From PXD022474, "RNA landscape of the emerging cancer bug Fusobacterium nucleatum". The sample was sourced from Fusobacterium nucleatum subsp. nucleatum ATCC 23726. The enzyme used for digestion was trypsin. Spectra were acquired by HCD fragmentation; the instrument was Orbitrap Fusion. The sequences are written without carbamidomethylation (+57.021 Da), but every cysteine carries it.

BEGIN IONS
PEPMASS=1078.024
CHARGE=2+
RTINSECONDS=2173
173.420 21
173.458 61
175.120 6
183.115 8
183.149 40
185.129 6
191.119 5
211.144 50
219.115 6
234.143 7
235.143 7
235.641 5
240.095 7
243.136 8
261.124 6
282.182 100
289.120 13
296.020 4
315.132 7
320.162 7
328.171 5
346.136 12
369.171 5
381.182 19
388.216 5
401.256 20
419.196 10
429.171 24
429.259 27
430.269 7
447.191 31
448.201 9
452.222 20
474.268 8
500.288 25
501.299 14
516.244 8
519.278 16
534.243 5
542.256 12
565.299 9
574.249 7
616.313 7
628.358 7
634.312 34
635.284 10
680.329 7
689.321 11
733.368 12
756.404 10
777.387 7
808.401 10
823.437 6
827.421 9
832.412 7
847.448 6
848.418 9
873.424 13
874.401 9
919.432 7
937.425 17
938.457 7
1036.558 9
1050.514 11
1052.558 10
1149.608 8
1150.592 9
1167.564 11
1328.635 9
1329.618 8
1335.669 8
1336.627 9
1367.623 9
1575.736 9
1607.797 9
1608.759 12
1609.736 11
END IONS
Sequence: [Delta:H(2)C(2)]-ALAFAQQADYLEQDLAM[Oxidation]SK
Conf.: good, 90%
Calculated monoisotopic mass: 2154.0303 Da
Intensity explained: 37%
Organism: Fusobacterium nucleatum
Observed mass: 2154.033 Da
Ion assignments:
* 183.149 = a2
* 211.144 = b2
* 234.143 = y2
* 282.182 = b3
* 315.132 = int. QAD
* 381.182 = y3
* 419.196 = int. LAM[Oxidation]S
* 447.191 = int. DLAM[Oxidation]
* 452.222 = y4
* 500.288 = b5
* 565.299 = y5
* 680.329 = y6
* 756.404 = b7
* 808.401 = y7
* 919.432 = y8-H2O
* 937.425 = y8
* 1050.514 = y9